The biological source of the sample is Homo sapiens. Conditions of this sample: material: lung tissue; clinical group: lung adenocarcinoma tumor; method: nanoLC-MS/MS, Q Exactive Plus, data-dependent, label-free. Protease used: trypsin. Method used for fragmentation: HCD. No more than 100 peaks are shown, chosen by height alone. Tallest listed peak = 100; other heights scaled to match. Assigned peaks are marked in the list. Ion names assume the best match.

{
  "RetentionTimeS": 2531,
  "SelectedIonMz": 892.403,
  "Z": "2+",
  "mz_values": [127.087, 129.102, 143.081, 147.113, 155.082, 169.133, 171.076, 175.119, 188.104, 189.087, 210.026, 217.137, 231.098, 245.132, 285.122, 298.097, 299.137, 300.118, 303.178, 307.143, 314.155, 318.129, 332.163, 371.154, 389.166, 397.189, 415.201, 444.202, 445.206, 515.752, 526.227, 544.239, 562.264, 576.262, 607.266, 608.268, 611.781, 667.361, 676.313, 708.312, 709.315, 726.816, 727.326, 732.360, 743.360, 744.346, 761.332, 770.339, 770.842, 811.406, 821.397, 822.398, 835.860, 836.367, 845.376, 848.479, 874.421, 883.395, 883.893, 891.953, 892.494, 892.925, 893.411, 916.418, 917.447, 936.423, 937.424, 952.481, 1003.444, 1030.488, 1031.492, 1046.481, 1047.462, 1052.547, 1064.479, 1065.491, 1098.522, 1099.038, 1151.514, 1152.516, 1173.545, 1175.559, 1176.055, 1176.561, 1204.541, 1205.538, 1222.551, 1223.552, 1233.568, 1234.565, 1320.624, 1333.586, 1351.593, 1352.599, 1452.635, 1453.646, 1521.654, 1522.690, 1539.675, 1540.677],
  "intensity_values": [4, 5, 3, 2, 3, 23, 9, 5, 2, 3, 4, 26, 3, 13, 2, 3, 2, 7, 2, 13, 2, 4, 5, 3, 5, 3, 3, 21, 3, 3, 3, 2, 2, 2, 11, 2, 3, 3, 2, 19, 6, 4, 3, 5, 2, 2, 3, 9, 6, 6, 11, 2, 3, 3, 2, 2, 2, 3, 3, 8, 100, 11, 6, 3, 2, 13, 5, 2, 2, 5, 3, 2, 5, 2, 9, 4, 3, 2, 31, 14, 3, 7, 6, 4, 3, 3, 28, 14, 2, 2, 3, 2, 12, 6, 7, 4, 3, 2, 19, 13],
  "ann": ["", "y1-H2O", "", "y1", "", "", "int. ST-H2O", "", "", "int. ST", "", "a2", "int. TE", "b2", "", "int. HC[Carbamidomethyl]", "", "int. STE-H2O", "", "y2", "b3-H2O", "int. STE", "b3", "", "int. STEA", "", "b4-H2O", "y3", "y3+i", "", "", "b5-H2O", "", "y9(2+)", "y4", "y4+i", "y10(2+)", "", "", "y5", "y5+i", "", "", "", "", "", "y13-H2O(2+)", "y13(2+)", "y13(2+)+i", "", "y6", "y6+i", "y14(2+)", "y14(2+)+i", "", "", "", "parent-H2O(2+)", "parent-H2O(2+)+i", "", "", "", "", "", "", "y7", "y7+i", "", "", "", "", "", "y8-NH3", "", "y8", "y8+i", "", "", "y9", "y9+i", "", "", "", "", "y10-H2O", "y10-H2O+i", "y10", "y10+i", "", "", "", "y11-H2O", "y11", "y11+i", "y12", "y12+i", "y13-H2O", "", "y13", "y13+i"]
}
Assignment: LMSTEASQN[Deamidated]ITYHC[Carbamidomethyl]K, 0.99
PTMs: deamidation on N9 and carbamidomethylation on C14
Calculated mass: 1782.7917 Da
Protein: Collagen alpha-1(I) chain (COL1A1, P02452)
Location: 1357-1371
Protein's organism: Homo sapiens